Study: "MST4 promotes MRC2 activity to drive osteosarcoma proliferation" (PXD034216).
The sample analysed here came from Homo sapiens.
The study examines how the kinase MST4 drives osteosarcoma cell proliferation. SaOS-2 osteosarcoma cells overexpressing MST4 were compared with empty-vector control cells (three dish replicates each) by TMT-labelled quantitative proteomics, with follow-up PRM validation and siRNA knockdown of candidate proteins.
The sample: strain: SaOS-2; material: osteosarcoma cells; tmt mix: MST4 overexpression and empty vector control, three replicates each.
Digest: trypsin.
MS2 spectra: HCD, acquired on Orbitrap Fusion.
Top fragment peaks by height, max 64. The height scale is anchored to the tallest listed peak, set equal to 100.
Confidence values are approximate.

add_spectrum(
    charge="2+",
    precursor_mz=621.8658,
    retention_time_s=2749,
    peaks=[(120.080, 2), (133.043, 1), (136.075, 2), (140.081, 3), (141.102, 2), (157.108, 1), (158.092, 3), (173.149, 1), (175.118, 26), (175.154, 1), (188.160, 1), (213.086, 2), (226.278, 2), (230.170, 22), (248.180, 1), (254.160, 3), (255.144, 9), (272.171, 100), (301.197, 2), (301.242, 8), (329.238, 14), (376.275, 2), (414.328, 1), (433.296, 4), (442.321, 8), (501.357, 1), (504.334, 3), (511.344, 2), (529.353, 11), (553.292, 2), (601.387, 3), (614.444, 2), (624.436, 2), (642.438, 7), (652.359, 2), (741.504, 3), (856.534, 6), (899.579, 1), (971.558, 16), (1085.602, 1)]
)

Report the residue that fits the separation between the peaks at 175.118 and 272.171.
The step is 97.053; proline (P) has residue mass 97.053 and matches it.

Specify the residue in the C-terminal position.
Arginine, symbol R.

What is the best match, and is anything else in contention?
1. (tmt)-VLSLVDDPR [almost certain, 99%]

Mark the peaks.
175.12 → y1
272.17 → y2
329.24 → b1
442.32 → b2
529.35 → b3
642.44 → b4
741.50 → b5
856.53 → b6
971.56 → b7
157.11 → y1-18
158.09 → y1-17
254.16 → y2-18
255.14 → y2-17
511.34 → b3-18
301.24 → a1
414.33 → a2
501.36 → a3
614.44 → a4
213.09 → internal DP
230.17 → tag ion

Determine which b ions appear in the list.
b1, b2, b3, b4, b5, b6 and b7.